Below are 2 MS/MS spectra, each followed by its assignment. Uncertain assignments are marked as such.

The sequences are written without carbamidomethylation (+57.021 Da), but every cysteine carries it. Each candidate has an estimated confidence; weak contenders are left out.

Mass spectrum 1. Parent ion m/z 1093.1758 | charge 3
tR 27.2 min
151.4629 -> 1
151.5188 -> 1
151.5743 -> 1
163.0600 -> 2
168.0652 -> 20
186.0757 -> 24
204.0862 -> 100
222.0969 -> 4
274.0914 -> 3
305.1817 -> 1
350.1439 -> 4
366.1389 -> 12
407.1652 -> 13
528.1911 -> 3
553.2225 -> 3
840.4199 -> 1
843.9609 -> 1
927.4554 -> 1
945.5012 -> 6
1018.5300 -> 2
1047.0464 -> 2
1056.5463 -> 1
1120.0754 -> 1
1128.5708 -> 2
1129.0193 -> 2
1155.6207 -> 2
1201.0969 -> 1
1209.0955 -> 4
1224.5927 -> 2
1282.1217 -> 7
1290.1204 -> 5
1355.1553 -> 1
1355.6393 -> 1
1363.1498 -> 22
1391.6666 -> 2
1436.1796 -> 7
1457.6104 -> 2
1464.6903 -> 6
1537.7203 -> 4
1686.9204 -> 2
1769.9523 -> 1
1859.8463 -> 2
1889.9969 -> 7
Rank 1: HDPGAPACPSRGCAAAALWATTYGTAGLPPEPG (50%)
Annotation: 204.0862 [b4++] | 350.1439 [b3] | 407.1652 [b4] | 1436.1796 [y29++] | 1464.6903 [y30++]

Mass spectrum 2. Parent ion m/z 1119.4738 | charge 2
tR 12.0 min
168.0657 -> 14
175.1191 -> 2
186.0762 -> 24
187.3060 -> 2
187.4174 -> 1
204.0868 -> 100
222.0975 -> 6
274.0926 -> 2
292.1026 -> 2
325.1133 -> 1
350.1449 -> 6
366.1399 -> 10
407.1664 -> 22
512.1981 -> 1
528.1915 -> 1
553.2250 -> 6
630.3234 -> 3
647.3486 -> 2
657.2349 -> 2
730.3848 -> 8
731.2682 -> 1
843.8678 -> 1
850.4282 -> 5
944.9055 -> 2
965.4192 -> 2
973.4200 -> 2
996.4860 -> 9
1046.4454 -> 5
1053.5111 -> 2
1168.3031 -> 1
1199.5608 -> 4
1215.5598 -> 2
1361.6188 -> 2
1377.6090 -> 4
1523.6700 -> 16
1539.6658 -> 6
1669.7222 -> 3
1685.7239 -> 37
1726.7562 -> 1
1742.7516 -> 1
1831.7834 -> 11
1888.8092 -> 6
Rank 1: SPPCASDCFGSNGNGASRPGSR (60%)
Annotation: 175.1191 [y1] | 730.3848 [y7] | 1199.5608 [y13-NH3] | 1523.6700 [y15]

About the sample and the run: Digestion protease: trypsin. MS2 fragmentation method: HCD.